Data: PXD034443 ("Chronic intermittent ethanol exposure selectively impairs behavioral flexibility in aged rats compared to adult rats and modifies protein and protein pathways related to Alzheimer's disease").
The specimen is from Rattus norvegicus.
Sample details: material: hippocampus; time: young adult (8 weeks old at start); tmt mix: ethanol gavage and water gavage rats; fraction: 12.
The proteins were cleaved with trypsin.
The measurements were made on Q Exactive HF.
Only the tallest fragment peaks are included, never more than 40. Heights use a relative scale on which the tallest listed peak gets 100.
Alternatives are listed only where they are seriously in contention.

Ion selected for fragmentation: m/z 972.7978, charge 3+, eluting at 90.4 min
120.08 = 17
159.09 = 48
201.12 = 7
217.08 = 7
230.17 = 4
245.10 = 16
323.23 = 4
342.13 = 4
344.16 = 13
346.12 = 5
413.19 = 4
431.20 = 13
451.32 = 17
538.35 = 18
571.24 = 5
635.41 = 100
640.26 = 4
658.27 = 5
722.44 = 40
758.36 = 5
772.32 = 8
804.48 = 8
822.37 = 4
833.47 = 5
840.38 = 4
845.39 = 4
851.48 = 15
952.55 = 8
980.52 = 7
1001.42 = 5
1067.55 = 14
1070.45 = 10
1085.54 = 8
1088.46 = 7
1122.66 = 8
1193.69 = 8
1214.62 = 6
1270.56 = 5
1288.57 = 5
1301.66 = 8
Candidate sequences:
1) DLW(ox)PMVSPEDTQSLSFSEESPSK(tmtpro) [very high, 98%]
Molecular formula: C121[13C]7H195N27[15N]2O46S; Calculated mass: 2915.3707 Da; Precursor mass error: +0.3 ppm; Cleavages seen: 12 of 22; Neutral mass: 2915.372 Da; Residues the ladder does not order: D1-W3, P4-V6, P8-L14
Peak labels: y1 451.32; y2 538.35; y3 635.41; y4 722.44; y5 851.48; y6 980.52; y7 1067.55; y8 1214.62; y9 1301.66; b3 431.20; b6 758.36; b7 845.39; y5-H2O 833.47; b3-H2O 413.19; a2 201.12; int(DT) 217.08; int(PED) 342.13; int(EDT) 346.12; int(PEDTQ) 571.24; int(PEDTQS) 658.27; imm(F) 120.08; imm(W) 159.09